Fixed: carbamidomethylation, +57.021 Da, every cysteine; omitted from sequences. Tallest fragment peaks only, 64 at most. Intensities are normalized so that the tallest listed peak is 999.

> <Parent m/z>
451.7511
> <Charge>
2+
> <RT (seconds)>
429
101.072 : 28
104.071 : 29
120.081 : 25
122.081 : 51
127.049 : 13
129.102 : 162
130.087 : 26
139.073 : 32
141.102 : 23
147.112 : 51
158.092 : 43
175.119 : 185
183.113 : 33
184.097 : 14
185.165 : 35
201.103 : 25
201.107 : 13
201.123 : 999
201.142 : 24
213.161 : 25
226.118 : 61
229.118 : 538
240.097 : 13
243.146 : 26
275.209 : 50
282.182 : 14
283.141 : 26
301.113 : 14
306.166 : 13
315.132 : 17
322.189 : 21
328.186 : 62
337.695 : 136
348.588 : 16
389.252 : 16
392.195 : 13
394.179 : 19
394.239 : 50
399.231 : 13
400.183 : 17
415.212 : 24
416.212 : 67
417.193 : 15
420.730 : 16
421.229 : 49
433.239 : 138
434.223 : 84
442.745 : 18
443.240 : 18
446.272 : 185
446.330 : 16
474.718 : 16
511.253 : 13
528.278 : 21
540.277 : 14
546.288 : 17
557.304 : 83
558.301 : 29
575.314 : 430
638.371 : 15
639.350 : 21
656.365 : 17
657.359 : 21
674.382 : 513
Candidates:
1. DLVEGNKK | 99%
PTMs: none; Precursor mass error: +0.8 ppm; Matched intensity: 73%; Backbone bonds with an ion: 7 of 7; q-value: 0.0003; From protein: Calponin-homology (CH) domain-containing protein (Mp_1g27470, A0AAF6AUV8); Position in protein: 476-483; Protein's organism: Marchantia polymorpha; Measured neutral mass: 901.488 Da; Residues the ladder does not order: none
Marked peaks:
129.102	y1-H2O
130.087	y1-NH3
147.112	y1
185.165	int. LV-CO
201.123	a2
213.161	int. LV
229.118	b2
243.146	int. NK
275.209	y2
301.113	int. EGN
328.186	b3
337.695	y6^2
389.252	y3
394.239	y7^2
400.183	int. VEGN
442.745	precursor-H2O^2
443.240	precursor-NH3^2
446.272	y4
557.304	y5-H2O
575.314	y5
656.365	y6-H2O
657.359	y6-NH3
674.382	y6

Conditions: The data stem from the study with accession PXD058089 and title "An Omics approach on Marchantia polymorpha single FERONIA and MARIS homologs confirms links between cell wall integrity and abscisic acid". The sample was sourced from Marchantia polymorpha. Sample details: run type: fraction series; material: thallus with rhizoids; pooled conditions: Tak-1, Tak-2, Mpfer-1, Mpmri-1; extract: strong cation exchange fractionation; fraction: SCX fraction 6. The proteins were cleaved with trypsin. The mass spectrometer used was Q Exactive Plus, with HCD as the fragmentation method.